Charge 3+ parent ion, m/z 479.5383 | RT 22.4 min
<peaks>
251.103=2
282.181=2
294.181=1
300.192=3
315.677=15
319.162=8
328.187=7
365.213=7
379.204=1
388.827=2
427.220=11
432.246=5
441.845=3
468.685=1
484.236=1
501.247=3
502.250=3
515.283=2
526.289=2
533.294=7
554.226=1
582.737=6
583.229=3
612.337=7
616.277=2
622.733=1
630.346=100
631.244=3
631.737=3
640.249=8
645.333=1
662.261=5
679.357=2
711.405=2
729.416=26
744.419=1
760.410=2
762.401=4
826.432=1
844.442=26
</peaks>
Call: IDTPNELDYYR and a calcium ion in place of two protons (+37.947 Da), position not fixed by the fragments
P(correct): 0.40
Measured neutral mass: 1435.593 Da
Explained peaks: 501.247 y3 | 616.277 y4 | 554.226 y8^2 | 662.261 y10^2 | 441.845 y10^3 | 427.220 b4

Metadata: Organism of origin: Myxococcus xanthus DK 1622. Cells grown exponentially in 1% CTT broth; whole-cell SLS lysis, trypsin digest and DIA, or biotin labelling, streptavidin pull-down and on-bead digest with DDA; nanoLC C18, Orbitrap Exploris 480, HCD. Recorded for this sample: strain: DK1622 background; material: cells. The digesting enzyme was trypsin. Acquisition: HCD on Orbitrap Exploris 480.